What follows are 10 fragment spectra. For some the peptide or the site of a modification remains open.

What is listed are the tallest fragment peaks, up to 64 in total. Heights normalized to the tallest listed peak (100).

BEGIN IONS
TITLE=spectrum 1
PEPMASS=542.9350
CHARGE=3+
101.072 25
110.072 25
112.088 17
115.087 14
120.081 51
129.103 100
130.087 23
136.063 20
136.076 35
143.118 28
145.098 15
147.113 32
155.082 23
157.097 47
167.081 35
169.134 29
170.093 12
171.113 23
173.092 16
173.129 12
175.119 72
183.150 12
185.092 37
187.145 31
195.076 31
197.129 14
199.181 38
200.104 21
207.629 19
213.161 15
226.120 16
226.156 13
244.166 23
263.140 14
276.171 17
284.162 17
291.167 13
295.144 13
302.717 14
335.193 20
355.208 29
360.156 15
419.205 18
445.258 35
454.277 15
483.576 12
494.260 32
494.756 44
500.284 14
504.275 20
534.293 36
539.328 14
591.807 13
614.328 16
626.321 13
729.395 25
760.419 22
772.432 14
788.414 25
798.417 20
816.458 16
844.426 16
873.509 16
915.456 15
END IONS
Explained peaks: {"147.113": "y1 +K", "291.167": "y3 +GS", "504.275": "y6 +AAA", "729.395": "y8 +PQ", "185.092": "b2 +SP", "284.162": "b3 +V", "129.103": "y1-18", "130.087": "y1-17", "173.092": "y4-17^2", "614.328": "y7-18", "798.417": "y9-98", "167.081": "b2-18", "157.097": "a2", "200.104": "int(AAG)", "101.072": "imm Q", "120.081": "imm F"}
Candidate sequences:
- SPVATFKS[+79.9663]PQAAAGSK, probability 85%
- anything else, probability 15%

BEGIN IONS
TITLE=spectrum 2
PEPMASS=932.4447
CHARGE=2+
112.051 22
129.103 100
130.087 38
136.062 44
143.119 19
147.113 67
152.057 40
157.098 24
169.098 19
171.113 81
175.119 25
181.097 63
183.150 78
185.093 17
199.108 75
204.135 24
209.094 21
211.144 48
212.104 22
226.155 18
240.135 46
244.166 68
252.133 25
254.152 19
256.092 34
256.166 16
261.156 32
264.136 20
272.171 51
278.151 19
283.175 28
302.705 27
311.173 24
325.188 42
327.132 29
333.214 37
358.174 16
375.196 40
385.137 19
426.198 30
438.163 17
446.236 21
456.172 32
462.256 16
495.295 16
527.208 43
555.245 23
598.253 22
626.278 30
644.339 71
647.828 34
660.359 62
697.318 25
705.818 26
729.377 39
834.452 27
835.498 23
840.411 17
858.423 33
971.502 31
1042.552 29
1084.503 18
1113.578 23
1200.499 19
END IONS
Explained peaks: {"147.113": "y1 +K", "204.135": "y2 +G", "261.156": "y3 +G", "375.196": "y4 +N", "446.236": "y5 +A", "644.339": "y7 +PT", "1200.499": "y12", "705.818": "y14^2 +PI", "157.098": "b2 +VG", "256.166": "b3 +V", "130.087": "y1-17", "358.174": "y4-17", "129.103": "a2", "254.152": "int(GVP)", "325.188": "int(PIN)"}
Candidate sequences:
- VGVPTPINSSTS[+79.9663]PTANGGK, probability 50%
- VGVPTPINSS[+79.9663]TSPTANGGK, probability 30%
- VGVPTPINS[+79.9663]STSPTANGGK, probability 10%
- VGVPTPINSST[+79.9663]SPTANGGK, probability 10%
Localization is not certain.

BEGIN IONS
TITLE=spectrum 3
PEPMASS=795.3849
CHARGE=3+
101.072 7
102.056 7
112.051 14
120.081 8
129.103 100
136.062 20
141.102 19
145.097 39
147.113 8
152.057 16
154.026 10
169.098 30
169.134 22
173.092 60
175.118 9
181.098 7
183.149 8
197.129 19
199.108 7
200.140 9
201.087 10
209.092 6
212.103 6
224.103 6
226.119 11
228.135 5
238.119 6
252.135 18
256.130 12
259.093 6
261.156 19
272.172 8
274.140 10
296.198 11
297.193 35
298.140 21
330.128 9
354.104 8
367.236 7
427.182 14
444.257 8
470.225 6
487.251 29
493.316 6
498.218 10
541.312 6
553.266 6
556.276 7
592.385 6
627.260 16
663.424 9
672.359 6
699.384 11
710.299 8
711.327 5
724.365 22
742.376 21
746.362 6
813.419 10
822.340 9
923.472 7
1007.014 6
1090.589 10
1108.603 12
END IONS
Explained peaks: {"147.113": "y1 +K", "261.156": "y2 +N", "487.251": "y4 +PE", "742.376": "y7 +PAS", "813.419": "y8 +A", "1108.603": "y11 +PVV", "173.092": "b2 +TA", "354.104": "b3 +T[+79.9663]", "129.103": "y1-18", "470.225": "y4-17", "556.276": "y5-18", "724.365": "y7-18", "1090.589": "y11-18", "923.472": "y18-17^2", "1007.014": "y20-18^2", "256.130": "b3-98", "553.266": "b6-98", "145.097": "a2", "296.198": "int(PVV)", "297.193": "int(PAK)", "298.140": "int(PAE)", "330.128": "int(AEE)", "367.236": "int(PVVA)", "427.182": "int(PAEE)", "493.316": "int(PAKPV)", "498.218": "int(PAEEA)", "592.385": "int(PAKPVV)", "627.260": "int(PAEEAE)", "102.056": "imm E"}
Candidate sequences:
- TAT[+79.9663]PAEEAEPAKPVVAPASPENK, probability 75%
- TATPAEEAEPAKPVVAPAS[+79.9663]PENK, probability 15%
Localization is not certain.

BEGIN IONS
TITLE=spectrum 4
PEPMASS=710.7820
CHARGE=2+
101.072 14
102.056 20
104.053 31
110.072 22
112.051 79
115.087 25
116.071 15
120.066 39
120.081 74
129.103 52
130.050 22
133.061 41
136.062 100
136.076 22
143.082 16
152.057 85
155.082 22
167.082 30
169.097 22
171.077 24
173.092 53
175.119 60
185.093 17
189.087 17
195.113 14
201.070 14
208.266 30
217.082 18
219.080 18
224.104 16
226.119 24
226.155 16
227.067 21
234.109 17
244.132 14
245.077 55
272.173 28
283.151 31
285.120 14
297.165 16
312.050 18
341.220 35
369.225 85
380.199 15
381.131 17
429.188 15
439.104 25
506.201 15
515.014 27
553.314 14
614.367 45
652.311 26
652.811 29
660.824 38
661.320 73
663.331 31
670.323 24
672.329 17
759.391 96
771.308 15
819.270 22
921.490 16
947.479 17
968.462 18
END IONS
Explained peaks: {"175.119": "y1 +R", "272.173": "y2 +P", "369.225": "y3 +P", "429.188": "y7^2", "245.077": "b2 +ED", "759.391": "y7-98", "380.199": "y7-98^2", "947.479": "y9-98", "227.067": "b2-18", "102.056": "a1", "217.082": "a2", "104.053": "imm M", "110.072": "imm H"}
Candidate sequences:
- EDMSTPSHS[+79.9663]PPR, probability 50%
- EDMSTPS[+79.9663]HSPPR, probability 50%
Localization is not certain.

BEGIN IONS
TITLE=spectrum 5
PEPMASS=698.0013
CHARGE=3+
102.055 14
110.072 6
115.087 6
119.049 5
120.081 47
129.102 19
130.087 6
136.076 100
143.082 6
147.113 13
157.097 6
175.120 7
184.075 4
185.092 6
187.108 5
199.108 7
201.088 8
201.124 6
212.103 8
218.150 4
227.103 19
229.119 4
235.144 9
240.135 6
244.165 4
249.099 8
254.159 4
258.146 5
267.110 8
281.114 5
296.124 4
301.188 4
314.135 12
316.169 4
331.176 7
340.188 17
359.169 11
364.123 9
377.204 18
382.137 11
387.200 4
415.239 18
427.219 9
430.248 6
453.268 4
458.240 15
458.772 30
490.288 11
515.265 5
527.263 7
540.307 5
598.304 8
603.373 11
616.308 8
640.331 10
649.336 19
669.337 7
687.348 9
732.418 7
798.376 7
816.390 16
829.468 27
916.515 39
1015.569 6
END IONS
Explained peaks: {"147.113": "y1 +K", "377.204": "y3 +TE", "490.288": "y4 +L", "603.373": "y5 +L", "732.418": "y6 +E", "829.468": "y7 +P", "415.239": "y7^2", "1015.569": "y9 +VS", "143.082": "b2 +AA", "129.102": "y1-18", "130.087": "y1-17", "258.146": "y2-18", "212.103": "b3-98", "359.169": "b4-98", "458.240": "b5-98", "515.265": "b6-98", "616.308": "b7-98", "687.348": "b8-98", "816.390": "b9-98", "115.087": "a2", "157.097": "int(VG)", "185.092": "int(SP)", "187.108": "int(VS)", "199.108": "int(PE-28)", "201.088": "int(AE)", "227.103": "int(PE)", "296.124": "int(SPE-18)", "314.135": "int(SPE)", "340.188": "int(PEL)", "427.219": "int(SPEL)", "102.055": "imm E", "120.081": "imm F", "136.076": "imm Y"}
Candidate sequences:
- AAS[+79.9663]FVGTAEYVSPELLTEK, probability 95%

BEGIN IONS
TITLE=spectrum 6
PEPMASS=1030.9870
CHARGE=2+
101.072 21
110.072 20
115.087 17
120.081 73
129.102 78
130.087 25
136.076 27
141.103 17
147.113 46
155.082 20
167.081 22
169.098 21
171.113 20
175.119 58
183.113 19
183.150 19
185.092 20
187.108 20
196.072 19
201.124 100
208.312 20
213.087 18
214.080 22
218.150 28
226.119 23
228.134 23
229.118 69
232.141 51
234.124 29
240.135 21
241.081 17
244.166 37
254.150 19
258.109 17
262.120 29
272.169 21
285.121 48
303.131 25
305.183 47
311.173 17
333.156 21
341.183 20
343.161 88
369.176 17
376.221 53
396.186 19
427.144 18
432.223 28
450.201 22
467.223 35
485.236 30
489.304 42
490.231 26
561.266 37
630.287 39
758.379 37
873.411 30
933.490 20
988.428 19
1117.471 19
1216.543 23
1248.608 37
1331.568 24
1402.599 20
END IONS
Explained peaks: {"147.113": "y1 +K", "218.150": "y2 +A", "305.183": "y3 +S", "376.221": "y4 +A", "489.304": "y5 +L", "630.287": "y12^2", "303.131": "b4", "129.102": "y1-18", "130.087": "y1-17", "201.124": "y2-17", "1248.608": "y13-98", "214.080": "b3-18", "285.121": "b4-18", "485.236": "b6-18"}
Candidate sequences:
- GSSALSLVSNDSS[+79.9663]SSLLASAK, probability 25%
- GSSALSLVSNDS[+79.9663]SSSLLASAK, probability 20%
- GSSALSLVSNDSSS[+79.9663]SLLASAK, probability 20%
- GSSALSLVSNDSSSS[+79.9663]LLASAK, probability 15%
- anything else, probability 20%
Localization is not certain.

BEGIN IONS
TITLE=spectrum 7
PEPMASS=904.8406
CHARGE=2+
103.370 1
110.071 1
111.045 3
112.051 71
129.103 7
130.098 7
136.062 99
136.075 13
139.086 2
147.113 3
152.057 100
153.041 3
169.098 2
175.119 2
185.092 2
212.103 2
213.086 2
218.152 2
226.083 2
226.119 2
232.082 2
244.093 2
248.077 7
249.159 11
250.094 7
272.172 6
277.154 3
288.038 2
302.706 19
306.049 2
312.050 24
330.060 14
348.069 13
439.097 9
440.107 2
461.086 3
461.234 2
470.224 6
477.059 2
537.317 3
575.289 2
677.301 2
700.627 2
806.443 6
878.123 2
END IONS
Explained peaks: {"147.113": "y1 +K", "218.152": "y2 +A", "461.234": "y4 +NE", "677.301": "y6 +TD", "277.154": "b2 +LY", "129.103": "y1-18", "249.159": "a2", "136.075": "imm Y"}
Candidate sequences:
- LYEDES[+79.9663]EDATDNEAK, probability 80%
- LYEDESEDAT[+79.9663]DNEAK, probability 10%
Localization is not certain.

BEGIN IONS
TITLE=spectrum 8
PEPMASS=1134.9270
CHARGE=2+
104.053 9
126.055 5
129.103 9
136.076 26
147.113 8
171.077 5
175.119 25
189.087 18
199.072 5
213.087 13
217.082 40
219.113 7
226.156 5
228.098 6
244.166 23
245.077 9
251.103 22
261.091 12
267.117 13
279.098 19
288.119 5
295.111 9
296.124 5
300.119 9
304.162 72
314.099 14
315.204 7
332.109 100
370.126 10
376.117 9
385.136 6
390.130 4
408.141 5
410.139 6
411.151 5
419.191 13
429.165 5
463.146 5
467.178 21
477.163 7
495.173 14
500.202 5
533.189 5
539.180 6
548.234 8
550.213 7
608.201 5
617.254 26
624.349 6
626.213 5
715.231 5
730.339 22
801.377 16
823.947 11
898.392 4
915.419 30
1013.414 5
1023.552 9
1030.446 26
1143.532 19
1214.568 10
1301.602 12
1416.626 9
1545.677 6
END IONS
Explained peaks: {"175.119": "y1 +R", "304.162": "y2 +E", "419.191": "y3 +D", "548.234": "y4 +E", "715.231": "y5 +S[+79.9663]", "217.082": "b2 +SE", "332.109": "b3 +D", "495.173": "b4 +Y", "626.213": "b5 +M", "617.254": "y5-98", "730.339": "y6-98", "801.377": "y7-98", "915.419": "y8-98", "1030.446": "y9-98", "1143.532": "y10-98", "1214.568": "y11-98", "1301.602": "y12-98", "1416.626": "y13-98", "1545.677": "y14-98", "199.072": "b2-18", "314.099": "b3-18", "477.163": "b4-18", "608.201": "b5-18", "189.087": "a2", "467.178": "a4", "245.077": "int(ED)", "251.103": "int(DY-28)", "261.091": "int(ME)", "267.117": "int(YM-28)", "279.098": "int(DY)", "295.111": "int(YM)", "376.117": "int(MED)", "390.130": "int(EDY-18)", "408.141": "int(EDY)", "410.139": "int(DYM)", "539.180": "int(EDYM)", "104.053": "imm M", "136.076": "imm Y"}
Candidate sequences:
- SEDYMEDSALDNALS[+79.9663]EDER, probability 99%

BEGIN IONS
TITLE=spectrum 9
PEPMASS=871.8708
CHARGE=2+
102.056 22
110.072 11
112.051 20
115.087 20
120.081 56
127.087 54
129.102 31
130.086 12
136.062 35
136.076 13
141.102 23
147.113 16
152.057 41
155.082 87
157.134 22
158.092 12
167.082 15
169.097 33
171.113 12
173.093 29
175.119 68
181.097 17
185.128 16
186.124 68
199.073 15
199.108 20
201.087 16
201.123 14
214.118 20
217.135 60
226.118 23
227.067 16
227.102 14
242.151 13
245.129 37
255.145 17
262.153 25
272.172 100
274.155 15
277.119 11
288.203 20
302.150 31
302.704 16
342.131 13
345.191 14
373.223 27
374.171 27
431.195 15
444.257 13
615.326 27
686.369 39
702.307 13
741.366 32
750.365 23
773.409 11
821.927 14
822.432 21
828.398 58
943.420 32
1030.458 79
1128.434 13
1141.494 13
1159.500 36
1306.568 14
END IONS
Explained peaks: {"175.119": "y1 +R", "272.172": "y2 +P", "373.223": "y3 +T", "444.257": "y4 +A", "185.128": "b2 +LA", "242.151": "b3 +G", "615.326": "b6 +PFE", "1128.434": "b11", "158.092": "y1-17", "255.145": "y2-17", "741.366": "y8-98", "828.398": "y9-98", "1159.500": "y12-98", "1306.568": "y13-98", "702.307": "y14-98^2", "943.420": "b10-18", "1030.458": "b11-98", "157.134": "a2", "226.118": "int(AGP)", "302.150": "int(GPF)", "374.171": "int(PFE)", "431.195": "int(GPFE)", "102.056": "imm E", "120.081": "imm F"}
Candidate sequences:
- LAGPFESDSGS[+79.9663]GNATPR, probability 85%
- LAGPFESDS[+79.9663]GSGNATPR, probability 15%
Localization is not certain.

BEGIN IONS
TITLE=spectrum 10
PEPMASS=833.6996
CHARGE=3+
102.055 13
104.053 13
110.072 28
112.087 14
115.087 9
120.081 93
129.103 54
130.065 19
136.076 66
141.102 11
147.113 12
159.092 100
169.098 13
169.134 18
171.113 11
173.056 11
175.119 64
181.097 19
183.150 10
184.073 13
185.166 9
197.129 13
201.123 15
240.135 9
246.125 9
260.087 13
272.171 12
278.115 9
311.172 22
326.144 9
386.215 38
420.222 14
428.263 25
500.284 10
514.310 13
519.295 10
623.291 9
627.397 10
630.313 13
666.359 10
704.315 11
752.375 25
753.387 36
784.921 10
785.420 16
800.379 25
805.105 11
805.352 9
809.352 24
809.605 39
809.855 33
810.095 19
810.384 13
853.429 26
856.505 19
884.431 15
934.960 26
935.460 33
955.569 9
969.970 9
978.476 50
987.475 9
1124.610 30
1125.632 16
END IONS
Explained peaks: {"175.119": "y1 +R", "420.222": "y4 +SAS", "519.295": "y5 +V", "666.359": "y6 +F", "753.387": "y7 +S", "884.431": "y8 +M", "173.056": "b2 +DG", "260.087": "b3 +S", "853.429": "y18-98^2", "934.960": "y19-98^2", "978.476": "y20-98^2", "104.053": "imm M", "112.087": "imm R-17", "120.081": "imm F", "136.076": "imm Y", "159.092": "imm W", "935.460": "y19-98^2 M+1"}
Candidate sequences:
- DGSWSYSGRPGS[+79.9663]AGGLMSFVSASR, probability 55%
- DGSWSYS[+79.9663]GRPGSAGGLMSFVSASR, probability 35%
Localization is not certain.

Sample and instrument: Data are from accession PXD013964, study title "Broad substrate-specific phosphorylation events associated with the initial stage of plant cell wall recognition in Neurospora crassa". The sample was prepared from Neurospora crassa. Digest: trypsin. Instrument for these spectra: Q Exactive.